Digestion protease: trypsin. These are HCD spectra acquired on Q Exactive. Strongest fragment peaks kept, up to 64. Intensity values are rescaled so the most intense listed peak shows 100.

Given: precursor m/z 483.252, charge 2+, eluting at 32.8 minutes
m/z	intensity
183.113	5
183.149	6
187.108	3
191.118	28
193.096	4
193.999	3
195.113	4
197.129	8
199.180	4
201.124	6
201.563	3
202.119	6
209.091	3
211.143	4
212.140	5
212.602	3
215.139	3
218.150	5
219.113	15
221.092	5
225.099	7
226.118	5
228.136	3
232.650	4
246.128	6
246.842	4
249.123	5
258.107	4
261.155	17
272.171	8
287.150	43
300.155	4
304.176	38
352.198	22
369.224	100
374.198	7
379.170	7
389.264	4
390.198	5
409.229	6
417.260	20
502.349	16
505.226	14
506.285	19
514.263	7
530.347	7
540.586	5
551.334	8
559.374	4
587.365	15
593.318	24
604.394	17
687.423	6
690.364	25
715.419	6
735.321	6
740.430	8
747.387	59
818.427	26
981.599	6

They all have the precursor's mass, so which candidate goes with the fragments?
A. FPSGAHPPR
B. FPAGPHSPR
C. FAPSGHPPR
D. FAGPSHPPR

Best fit: D

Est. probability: 0.99
Assigned peaks: y3 369.224; y7 747.387; a2 191.118; y8 818.427; y6 690.364; y5 593.318; y3-NH3 352.198; y4 506.285; b2 219.113; y2 272.171; internal SH 225.099; y7^2+ 374.198; internal GPSH 379.170; internal AGP 226.118; internal PP 195.113